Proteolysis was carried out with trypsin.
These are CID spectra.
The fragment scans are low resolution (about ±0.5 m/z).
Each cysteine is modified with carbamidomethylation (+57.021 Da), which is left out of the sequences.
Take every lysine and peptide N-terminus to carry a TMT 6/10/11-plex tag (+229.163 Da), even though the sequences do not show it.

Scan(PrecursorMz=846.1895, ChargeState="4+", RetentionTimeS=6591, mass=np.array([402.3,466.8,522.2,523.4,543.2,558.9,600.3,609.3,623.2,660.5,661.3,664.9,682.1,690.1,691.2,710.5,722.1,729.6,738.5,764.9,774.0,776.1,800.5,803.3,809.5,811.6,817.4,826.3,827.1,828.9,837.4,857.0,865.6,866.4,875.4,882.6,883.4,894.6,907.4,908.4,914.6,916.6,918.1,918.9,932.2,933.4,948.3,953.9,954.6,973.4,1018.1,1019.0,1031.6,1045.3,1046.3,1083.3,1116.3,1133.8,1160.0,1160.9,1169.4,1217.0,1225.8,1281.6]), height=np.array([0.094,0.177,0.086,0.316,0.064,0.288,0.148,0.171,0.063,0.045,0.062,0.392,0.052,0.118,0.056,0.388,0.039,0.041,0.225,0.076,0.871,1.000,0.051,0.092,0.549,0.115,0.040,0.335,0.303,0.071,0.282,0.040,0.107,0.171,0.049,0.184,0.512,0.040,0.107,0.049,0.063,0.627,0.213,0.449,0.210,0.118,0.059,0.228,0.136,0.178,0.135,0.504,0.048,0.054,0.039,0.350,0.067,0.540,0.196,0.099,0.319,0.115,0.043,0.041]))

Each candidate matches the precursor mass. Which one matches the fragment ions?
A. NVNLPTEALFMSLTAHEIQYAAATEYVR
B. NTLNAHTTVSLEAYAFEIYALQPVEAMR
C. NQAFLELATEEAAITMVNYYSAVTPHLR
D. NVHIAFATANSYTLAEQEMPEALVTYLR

(C)

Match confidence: almost certain
Ions assigned: 402.3 is b5^2 | 466.8 is b6^2 | 522.2 is y4 | 543.2 is b3 | 558.9 is b8^2 | 609.3 is b9^2 | 623.2 is y5 | 710.5 is y12^2 | 738.5 is b11^2 | 776.1 is y13^2 | 803.3 is b5 | 826.3 is y14^2 | 857.0 is b14-H2O^2 | 866.4 is b14^2 | 883.4 is y15^2 | 914.6 is b6-H2O | 916.6 is b15^2 | 918.9 is y16^2 | 953.9 is y17^2 | 1019.0 is y18^2 | 1031.6 is b17^2 | 1083.3 is y19^2 | 1133.8 is y20^2 | 1169.4 is y21^2 | 1225.8 is y22^2